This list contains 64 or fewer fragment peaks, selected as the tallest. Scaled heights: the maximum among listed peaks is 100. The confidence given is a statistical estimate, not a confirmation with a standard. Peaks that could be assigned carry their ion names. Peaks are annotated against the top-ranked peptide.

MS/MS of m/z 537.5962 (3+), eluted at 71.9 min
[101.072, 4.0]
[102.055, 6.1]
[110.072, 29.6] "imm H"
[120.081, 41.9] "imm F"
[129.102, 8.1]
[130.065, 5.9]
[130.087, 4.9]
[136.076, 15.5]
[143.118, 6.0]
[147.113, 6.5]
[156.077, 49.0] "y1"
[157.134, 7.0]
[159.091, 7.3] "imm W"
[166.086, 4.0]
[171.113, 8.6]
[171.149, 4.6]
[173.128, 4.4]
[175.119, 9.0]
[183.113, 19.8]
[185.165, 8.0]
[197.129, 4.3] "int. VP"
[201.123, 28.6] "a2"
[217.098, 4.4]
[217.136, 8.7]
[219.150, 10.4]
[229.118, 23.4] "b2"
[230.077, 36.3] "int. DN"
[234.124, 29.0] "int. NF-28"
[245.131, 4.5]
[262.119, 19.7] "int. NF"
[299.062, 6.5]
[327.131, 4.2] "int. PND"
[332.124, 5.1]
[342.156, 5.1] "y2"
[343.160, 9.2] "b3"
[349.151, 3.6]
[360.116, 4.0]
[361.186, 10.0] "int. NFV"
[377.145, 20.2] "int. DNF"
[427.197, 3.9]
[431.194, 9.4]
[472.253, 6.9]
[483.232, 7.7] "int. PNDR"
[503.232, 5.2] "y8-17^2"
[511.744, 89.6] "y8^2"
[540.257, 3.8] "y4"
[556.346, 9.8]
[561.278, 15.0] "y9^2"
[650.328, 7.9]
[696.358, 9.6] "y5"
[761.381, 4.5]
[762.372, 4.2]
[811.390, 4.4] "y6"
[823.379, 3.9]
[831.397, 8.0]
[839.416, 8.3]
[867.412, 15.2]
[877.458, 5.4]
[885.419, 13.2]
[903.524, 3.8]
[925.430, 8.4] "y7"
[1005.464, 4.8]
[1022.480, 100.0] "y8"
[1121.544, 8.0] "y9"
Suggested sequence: LDNFVPNDRPTWH 99%
Mods: none
Elemental formula: C73H103N21O21
Cleavages seen: 10 of 12
Protein match: 3-beta-hydroxysteroid-Delta(8),Delta(7)-isomerase (EBP, Q15125)
Neutral mass: 1609.767 Da

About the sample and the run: Organism(s): Homo sapiens. Recorded for this sample: method: Q Exactive, LC-MS/MS. Fragment ions were generated by HCD.